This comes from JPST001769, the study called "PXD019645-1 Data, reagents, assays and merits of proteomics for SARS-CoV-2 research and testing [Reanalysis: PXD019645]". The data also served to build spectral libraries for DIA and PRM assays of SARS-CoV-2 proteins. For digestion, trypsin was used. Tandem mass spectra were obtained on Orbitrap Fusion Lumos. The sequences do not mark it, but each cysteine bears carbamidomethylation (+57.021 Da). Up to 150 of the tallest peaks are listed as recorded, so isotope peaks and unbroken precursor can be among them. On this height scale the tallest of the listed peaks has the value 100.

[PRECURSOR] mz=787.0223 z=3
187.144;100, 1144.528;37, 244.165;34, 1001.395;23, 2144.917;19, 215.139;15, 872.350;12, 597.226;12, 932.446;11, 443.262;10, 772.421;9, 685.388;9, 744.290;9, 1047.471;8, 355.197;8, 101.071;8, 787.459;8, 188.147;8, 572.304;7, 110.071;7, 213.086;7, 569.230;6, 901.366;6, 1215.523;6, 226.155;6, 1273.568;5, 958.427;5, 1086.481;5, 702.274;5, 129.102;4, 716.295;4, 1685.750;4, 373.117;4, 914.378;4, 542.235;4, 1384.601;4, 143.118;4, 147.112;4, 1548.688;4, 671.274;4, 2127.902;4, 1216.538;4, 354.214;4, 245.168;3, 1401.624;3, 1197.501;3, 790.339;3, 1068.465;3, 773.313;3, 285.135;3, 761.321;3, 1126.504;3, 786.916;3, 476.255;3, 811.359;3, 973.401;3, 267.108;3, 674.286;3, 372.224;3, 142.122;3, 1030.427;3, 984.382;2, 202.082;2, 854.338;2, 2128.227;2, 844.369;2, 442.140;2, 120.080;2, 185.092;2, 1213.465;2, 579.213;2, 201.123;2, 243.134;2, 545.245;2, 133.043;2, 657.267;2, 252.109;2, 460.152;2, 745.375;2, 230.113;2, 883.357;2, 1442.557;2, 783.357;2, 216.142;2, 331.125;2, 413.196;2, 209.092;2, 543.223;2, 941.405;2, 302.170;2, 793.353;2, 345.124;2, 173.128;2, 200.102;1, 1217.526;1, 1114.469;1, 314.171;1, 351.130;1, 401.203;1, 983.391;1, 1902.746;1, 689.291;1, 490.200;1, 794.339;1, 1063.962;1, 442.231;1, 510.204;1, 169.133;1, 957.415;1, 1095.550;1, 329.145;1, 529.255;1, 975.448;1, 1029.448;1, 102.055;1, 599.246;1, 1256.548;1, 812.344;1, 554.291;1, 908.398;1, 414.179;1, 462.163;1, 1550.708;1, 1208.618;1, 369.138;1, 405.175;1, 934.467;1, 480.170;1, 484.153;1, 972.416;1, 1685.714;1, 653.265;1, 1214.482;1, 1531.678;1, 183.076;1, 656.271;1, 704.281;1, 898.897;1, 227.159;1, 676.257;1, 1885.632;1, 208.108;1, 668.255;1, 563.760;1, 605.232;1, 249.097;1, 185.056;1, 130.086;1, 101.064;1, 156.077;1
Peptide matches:
1. TLSNEEHFQEPDCSLEAQPK (99%)
Molecular formula: C99H151N27O38S
Theoretical neutral mass: 2358.0434 Da
Precursor error: +0.7 ppm
Explained intensity: 70%
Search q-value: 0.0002
Assignments: 187.144 a2 | 1144.528 y10 | 244.165 y2 | 2144.917 y18 | 215.139 b2 | 932.446 y8 | 443.262 y4 | 772.421 y7 | 685.388 y6 | 1047.471 y9 | 355.197 y3-NH3 | 101.071 imm. Q | 188.147 a2 13C | 572.304 y5 | 110.071 imm. H | 213.086 int. PD | 1215.523 b10 | 226.155 y2-H2O | 1273.568 y11 | 958.427 b8 | 1086.481 b9 | 702.274 int. PDCSLE | 129.102 y1-H2O | 1685.750 y14 | 373.117 int. PDC | 542.235 int. EHFQ | 1384.601 y12-NH3 | 147.112 y1 | 1548.688 y13 | 2127.902 y18-NH3 | 354.214 y3-H2O | 245.168 y2 13C | 1401.624 y12 | 1197.501 b10-H2O | 1068.465 b9-H2O | 285.135 int. HF | 1126.504 y10-H2O | 811.359 b7 | 267.108 int. EH | 674.286 b6 | 372.224 y3 | 202.082 int. SN | 120.080 imm. F | 185.092 int. PD-CO | 201.123 int. LS | 243.134 int. LE | 133.043 imm. C(cam) | 657.267 b6-NH3 | 460.152 int. PDCS | 783.357 a7 | 216.142 b2 13C | 331.125 int. SNE | 941.405 b8-NH3 | 302.170 b3 | 793.353 b7-H2O | 173.128 int. LS-CO | 200.102 int. AQ | 314.171 int. LEA | 401.203 int. SLEA | 794.339 b7-NH3 | 1063.962 y18-H2O 2+ | 442.231 int. LEAQ | 329.145 int. EAQ | 1029.448 y17 2+ | 102.055 imm. E | 1256.548 y11-NH3 | 554.291 y5-H2O | 414.179 int. EHF | 405.175 int. FQE | 972.416 y16 2+ | 1531.678 y13-NH3 | 898.897 y15-H2O 2+ | 227.159 y2-H2O 13C | 563.760 y10-H2O 2+ | 249.097 int. EH-H2O | 130.086 y1-NH3